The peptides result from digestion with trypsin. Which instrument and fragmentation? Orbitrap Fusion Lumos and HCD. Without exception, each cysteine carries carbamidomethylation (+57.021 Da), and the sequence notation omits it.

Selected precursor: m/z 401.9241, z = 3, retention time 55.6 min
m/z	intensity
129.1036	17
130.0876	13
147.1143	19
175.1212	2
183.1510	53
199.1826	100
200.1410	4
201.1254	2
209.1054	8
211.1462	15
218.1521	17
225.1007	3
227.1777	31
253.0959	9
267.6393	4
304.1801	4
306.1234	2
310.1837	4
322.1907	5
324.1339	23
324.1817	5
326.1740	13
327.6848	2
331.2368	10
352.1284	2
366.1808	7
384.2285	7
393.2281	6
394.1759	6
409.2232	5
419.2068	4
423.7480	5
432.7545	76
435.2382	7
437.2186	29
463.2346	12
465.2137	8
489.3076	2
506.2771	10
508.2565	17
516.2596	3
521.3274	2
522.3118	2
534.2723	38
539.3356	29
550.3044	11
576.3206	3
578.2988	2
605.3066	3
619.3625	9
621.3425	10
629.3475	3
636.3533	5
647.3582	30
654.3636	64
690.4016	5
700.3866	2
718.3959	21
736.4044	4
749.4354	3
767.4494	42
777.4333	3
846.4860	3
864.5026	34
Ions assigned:
y1 +K: 147.1143
y2 +A: 218.1521
y3 +L: 331.2368
y5 +HA: 539.3356
y6 +D: 654.3636
y6++: 327.6848
y7 +I: 767.4494
y7++: 384.2285
y8 +P: 864.5026
y8++: 432.7545
b2 +II: 227.1777
y1-H2O: 129.1036
y1-NH3: 130.0876
y2-H2O: 200.1410
y2-NH3: 201.1254
y5-NH3: 522.3118
y6-H2O: 636.3533
y7-H2O: 749.4354
y8-H2O: 846.4860
y8-H2O++: 423.7480
a2: 199.1826
internal LP-CO: 183.1510
internal HA: 209.1054
internal LP: 211.1462
internal DH-CO: 225.1007
internal DH: 253.0959
internal HAL: 322.1907
internal DHA: 324.1339
internal PID: 326.1740
internal IDH: 366.1808
internal HALA: 393.2281
internal IDHA: 437.2186
internal PIDH: 463.2346
internal PIDHA: 534.2723
internal PIDHAL: 647.3582
Top candidate: IILPIDHALAK
P(correct): 99%
Mods: none
Formula: C57H98N14O14
Monoisotopic mass: 1202.7387 Da
Mass error: +9.8 ppm
Bonds covered: 8 of 10